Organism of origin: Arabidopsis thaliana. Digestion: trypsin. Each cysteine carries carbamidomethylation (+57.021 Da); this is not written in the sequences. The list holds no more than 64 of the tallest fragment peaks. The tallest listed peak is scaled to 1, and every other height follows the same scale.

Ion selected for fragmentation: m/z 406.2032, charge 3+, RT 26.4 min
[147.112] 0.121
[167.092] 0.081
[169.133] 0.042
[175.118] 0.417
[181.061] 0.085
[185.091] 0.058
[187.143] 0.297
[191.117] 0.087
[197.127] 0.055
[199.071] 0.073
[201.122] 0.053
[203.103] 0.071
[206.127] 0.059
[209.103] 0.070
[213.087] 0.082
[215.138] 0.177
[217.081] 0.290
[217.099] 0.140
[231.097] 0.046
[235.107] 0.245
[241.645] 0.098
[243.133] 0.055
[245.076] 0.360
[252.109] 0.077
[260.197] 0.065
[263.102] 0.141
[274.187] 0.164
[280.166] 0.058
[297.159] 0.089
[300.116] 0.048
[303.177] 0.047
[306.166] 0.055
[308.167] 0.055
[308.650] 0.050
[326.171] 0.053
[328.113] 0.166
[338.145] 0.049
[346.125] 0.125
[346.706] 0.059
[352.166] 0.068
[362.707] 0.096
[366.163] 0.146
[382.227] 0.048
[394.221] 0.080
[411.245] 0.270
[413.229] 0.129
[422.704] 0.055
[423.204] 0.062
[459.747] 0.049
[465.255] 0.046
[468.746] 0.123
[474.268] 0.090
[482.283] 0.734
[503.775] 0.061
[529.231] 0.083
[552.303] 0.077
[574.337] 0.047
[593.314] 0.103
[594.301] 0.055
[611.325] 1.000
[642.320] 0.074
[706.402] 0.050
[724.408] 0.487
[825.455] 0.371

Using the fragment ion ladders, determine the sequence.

The precursor ion at m/z 406.2032 carries charge 3+, so its neutral mass is 1215.588 Da.

y series, read from the C-terminus, beginning at water plus a proton (19.018):
y1 175.118: +156.100 = R
y2 274.187: +99.069 = V
y3 411.245: +137.058 = H
y4 482.283: +71.038 = A
y5 611.325: +129.042 = E
y6 724.408: +113.083 = L/I
y7 825.455: +101.047 = T
From the last y ion to the intact peptide (MH+): 391.14 = a gap, not read here

These steps get as far as <gap 391.14>TLEAHVR, leaving the gaps open. Any L could be I.

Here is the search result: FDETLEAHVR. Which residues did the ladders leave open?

FDE accounts for the 391.14 gap (calc. 391.138).
Peptide mass: 1215.588 Da (calculated).

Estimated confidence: 0.99
Fragment ions: 175.12 = y1+, 274.19 = y2+, 411.25 = y3+, 206.13 = y3++, 482.28 = y4+, 241.65 = y4++, 611.33 = y5+, 306.17 = y5++, 724.41 = y6+, 362.71 = y6++, 825.46 = y7+, 413.23 = y7++, 263.10 = b2+, 394.22 = y3-NH3+, 465.26 = y4-NH3+, 593.31 = y5-H2O+, 594.30 = y5-NH3+, 297.16 = y5-H2O++, 706.40 = y6-H2O+, 468.75 = y8-H2O++, 235.11 = a2+, 187.14 = internal-TL-CO, 197.13 = internal-TL-H2O, 203.10 = internal-ET-CO, 209.10 = internal-AH, 213.09 = internal-ET-H2O, 215.14 = internal-TL, 217.08 = internal-DE-CO, 231.10 = internal-ET, 243.13 = internal-LE, 245.08 = internal-DE, 328.11 = internal-DET-H2O, 338.15 = internal-EAH, 346.13 = internal-DET